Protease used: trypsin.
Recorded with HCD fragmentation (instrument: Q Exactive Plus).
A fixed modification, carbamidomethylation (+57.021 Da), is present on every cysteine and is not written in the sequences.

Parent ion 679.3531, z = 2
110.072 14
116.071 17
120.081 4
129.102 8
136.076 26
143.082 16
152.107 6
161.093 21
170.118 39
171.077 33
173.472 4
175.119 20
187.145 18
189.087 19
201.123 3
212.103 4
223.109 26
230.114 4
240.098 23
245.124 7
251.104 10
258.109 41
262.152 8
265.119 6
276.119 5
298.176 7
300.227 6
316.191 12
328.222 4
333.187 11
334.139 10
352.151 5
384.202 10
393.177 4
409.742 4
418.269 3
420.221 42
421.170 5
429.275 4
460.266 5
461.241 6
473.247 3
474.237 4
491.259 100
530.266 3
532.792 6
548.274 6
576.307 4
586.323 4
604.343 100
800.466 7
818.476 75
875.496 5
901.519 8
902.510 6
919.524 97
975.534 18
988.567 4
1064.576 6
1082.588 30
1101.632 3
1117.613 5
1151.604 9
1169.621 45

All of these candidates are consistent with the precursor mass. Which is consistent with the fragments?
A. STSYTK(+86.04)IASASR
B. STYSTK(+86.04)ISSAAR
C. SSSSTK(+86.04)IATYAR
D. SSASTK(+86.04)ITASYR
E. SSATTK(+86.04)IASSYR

Best fit: A
The matched b and y ions number 14 for A, 10 for B, 1 for C, 1 for D and 1 for E.

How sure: 90%
Fragment assignments:
- y1, 175.119
- y2, 262.152
- y3, 333.187
- y4, 420.221
- y5, 491.259
- y6, 604.343
- y7, 818.476
- y7 2+, 409.742
- y8, 919.524
- y8 2+, 460.266
- y9, 1082.588
- y10, 1169.621
- b2, 189.087
- b3, 276.119
- y2-NH3, 245.124
- y5-H2O, 473.247
- y5-NH3, 474.237
- y7-H2O, 800.466
- y8-H2O, 901.519
- y9-H2O, 1064.576
- y9-H2O 2+, 532.792
- y10-H2O, 1151.604
- y10-H2O 2+, 576.307
- b2-H2O, 171.077
- b3-H2O, 258.109
- b4-H2O, 421.170
- a2, 161.093
- internal ASA-H2O, 212.103
- internal SY-CO, 223.109
- internal ASA, 230.114
- internal SY, 251.104
- internal YT, 265.119
- internal K(+86.04)I-CO, 300.227
- internal K(+86.04)I, 328.222
- internal TSY-H2O, 334.139
- internal TSY, 352.151
- internal TK(+86.04)I, 429.275
- imm Y, 136.076